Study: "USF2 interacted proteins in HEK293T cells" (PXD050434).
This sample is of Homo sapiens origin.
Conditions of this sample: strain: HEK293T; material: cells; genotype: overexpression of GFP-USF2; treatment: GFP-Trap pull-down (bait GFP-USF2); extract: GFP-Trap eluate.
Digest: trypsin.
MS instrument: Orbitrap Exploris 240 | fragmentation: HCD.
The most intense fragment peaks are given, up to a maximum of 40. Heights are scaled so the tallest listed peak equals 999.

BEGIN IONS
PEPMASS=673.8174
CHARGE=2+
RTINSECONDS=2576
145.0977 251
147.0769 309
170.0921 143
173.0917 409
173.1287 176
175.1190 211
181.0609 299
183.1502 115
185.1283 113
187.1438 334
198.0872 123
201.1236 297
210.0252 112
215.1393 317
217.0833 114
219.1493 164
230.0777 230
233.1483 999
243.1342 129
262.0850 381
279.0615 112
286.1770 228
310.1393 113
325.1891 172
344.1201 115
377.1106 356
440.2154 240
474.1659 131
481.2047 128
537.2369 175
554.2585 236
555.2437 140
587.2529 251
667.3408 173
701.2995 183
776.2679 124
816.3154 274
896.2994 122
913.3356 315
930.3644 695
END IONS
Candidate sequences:
  NM[Oxidation]DPLNDNIATL, near certain
Modified residues: oxidation on M2
Chemical formula: C55H91N15O22S
Monoisotopic mass: 1345.6184 Da
Backbone bonds with an ion: 8 of 11
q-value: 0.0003
Source protein: Myosin-9 (MYH9, P35579)
Residues whose order the peaks leave open: N1-M2, I9-A10, T11-L12
Peak identities: 145.0977 int AT-28, 173.0917 int AT, 185.1283 int IA, 198.0872 b2-64, 215.1393 y2-18, 230.0777 int ND, 233.1483 y2, 262.0850 b2, 286.1770 y3-18, 325.1891 int PLN, 344.1201 int NDN, 377.1106 b3, 440.2154 int DPLN, 474.1659 b4, 554.2585 int PLNDN, 587.2529 b5, 667.3408 int PLNDNI, 701.2995 b6, 816.3154 b7, 913.3356 b8-17, 930.3644 b8